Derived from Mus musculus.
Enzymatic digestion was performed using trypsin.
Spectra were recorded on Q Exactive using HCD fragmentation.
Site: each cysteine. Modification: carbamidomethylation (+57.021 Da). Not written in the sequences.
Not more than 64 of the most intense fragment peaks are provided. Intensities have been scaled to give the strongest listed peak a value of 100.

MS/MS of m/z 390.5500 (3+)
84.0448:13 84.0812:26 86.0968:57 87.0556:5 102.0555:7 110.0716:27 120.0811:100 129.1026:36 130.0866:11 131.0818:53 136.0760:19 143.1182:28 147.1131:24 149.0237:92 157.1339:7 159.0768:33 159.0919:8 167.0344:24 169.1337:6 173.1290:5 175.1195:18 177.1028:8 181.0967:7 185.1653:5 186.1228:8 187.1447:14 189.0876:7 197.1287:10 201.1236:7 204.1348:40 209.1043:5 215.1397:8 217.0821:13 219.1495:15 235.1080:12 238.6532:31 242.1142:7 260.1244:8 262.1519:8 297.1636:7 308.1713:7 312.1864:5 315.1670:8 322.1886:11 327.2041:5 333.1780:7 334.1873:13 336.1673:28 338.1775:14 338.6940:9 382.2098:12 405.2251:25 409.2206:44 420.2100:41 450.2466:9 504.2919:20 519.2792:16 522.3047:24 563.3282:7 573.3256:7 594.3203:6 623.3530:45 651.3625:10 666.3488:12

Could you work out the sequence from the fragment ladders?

The neutral mass calculated from the precursor m/z 390.5500 and charge 3+ is 1168.628 Da.

y-ion ladder, read starting at the C-terminus, from H2O plus a proton (19.018):
y1 147.1131: +128.0953 = K
y2 204.1348: +57.0217 = G
y3 333.1780: +129.0432 = E
y4 420.2100: +87.0320 = S
y5 519.2792: +99.0692 = V
y6 666.3488: +147.0696 = F
What remains between the final y ion and the whole peptide (MH+)? 503.29 = a gap, left open

The b ions, taken from the N-terminus, build up from a proton (1.007):
b2 197.1287: +196.1214 = a gap that fits P + V (order open)
b3 334.1873: +137.0586 = H
b4 405.2251: +71.0378 = A
b5 504.2919: +99.0668 = V
b6 651.3625: +147.0706 = F

From these steps alone: <196.1214>HAVFVSEGK.

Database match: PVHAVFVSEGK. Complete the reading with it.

PV accounts for the 196.1214 gap (calc. 196.121).
The peptide's calculated mass is 1168.624 Da.

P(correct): 0.99
Peak identities:
* 84.0448 = imm E-H2O
* 84.0812 = imm K-NH3
* 102.0555 = imm E
* 110.0716 = imm H
* 120.0811 = imm F
* 129.1026 = y1-H2O+
* 130.0866 = y1-NH3+
* 147.1131 = y1+
* 169.1337 = a2+
* 186.1228 = y2-H2O+
* 197.1287 = b2+
* 204.1348 = y2+
* 308.1713 = internal VHA
* 315.1670 = y3-H2O+
* 333.1780 = y3+
* 334.1873 = b3+
* 405.2251 = b4+
* 420.2100 = y4+
* 504.2919 = b5+
* 519.2792 = y5+
* 651.3625 = b6+
* 666.3488 = y6+